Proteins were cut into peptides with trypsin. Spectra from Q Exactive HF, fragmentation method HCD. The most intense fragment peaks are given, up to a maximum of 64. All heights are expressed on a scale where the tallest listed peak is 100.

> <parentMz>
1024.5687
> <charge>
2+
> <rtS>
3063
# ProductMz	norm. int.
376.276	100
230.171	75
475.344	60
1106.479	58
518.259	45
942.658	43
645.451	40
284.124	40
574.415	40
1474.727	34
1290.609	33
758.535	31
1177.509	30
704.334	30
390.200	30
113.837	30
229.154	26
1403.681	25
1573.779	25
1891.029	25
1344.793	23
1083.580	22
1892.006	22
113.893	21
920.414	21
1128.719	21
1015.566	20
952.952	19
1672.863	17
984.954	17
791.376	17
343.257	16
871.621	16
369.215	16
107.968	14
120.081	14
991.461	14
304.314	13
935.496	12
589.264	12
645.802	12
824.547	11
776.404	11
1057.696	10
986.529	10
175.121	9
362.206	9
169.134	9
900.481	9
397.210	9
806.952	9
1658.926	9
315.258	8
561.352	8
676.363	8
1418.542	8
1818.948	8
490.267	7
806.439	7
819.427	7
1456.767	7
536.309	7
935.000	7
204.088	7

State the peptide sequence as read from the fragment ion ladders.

The precursor has m/z 1024.5687 and charge 2+, which gives a neutral mass of 2047.123 Da.

y series (read from the C-terminus; start 19.018, water plus a proton):
y1 376.276: +357.258 = K(+229.16)
y2 475.344: +99.068 = V
y3 574.415: +99.071 = V
y4 645.451: +71.036 = A
y5 758.535: +113.084 = L/I
y6 871.621: +113.086 = L/I
y7 942.658: +71.037 = A
y8 1057.696: +115.038 = D
y9 1128.719: +71.023 = A
y11 1344.793: +216.074 = a gap that fits D + T, or E + S (order open)
y13 1658.926: +314.133 = a gap that fits Q + W (order open)
MH+ - last y ion: 389.20 = C(+57.02) with the terminal +229.16

We read the b series from the N-terminus, starting from a proton (1.007):
b1 390.200: +389.193 = C(+57.02) with the terminal +229.16
b2 518.259: +128.059 = Q
b3 704.334: +186.075 = W
b4 791.376: +87.042 = S
b5 920.414: +129.038 = E
b6 991.461: +71.047 = A
b7 1106.479: +115.018 = D
b8 1177.509: +71.030 = A
b9 1290.609: +113.100 = L/I
b10 1403.681: +113.072 = L/I
b11 1474.727: +71.046 = A
b12 1573.779: +99.052 = V
b13 1672.863: +99.084 = V
Interval from the last b ion to the full peptide (MH+ less H2O): 357.26 = K(+229.16)

The match is [TMT6plex]-C[Carbamidomethyl]QWSEADALLAVVK[TMT6plex] (calculated mass 2047.118 Da). The steps do not tell L from I, so the letters chosen there are not shown by the ladders.

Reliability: very high
Explained peaks: y_1 376.28 | tag ion 230.17 | y_2 475.34 | b_7 1106.48 | b_2 518.26 | y_7 942.66 | y_4 645.45 | y_3 574.42 | b_11 1474.73 | b_9 1290.61 | y_5 758.54 | b_8 1177.51 | b_3 704.33 | b_1 390.20 | b_10 1403.68 | b_12 1573.78 | y_11 1344.79 | b_5 920.41 | y_9 1128.72 | precursor-H2O^2+ 1015.57 | b_13 1672.86 | b_4 791.38 | y_6 871.62 | b_6 991.46 | y_8 1057.70 | a_1 362.21 | y_13 1658.93 | a_2 490.27